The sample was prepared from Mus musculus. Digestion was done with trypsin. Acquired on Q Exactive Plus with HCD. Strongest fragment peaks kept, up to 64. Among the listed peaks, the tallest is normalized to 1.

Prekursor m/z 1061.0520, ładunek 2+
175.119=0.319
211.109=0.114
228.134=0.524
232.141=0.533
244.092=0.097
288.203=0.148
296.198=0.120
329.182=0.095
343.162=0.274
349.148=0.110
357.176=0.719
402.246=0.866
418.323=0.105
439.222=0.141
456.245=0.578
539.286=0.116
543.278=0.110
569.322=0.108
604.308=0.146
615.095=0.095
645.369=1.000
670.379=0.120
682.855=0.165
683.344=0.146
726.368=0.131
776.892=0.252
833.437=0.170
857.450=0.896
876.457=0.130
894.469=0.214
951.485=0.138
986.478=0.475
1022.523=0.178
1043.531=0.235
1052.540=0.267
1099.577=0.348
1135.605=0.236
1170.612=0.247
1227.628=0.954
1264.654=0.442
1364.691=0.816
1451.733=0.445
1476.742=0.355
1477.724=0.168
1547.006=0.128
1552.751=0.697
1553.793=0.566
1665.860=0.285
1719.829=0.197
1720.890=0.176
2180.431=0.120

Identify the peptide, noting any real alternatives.
  LNEVITSHGAIEPDKDNIR [99%]

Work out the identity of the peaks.
mz,ion
175.119,y1
211.109,b2-NH3
228.134,b2
244.092,int(NE)
288.203,y2
329.182,a3
343.162,int(NEV)
357.176,b3
402.246,y3
439.222,b4-NH3
456.245,b4
569.322,b5
645.369,y5
670.379,b6
682.855,y12^2
726.368,y13^2
776.892,y14^2
833.437,y15^2
857.450,y7
876.457,b8-H2O
894.469,b8
951.485,b9
986.478,y8
1022.523,b10
1052.540,parent-NH3^2
1099.577,y9
1135.605,b11
1170.612,y10
1227.628,y11
1264.654,b12
1364.691,y12
1451.733,y13
1476.742,b14
1552.751,y14
1665.860,y15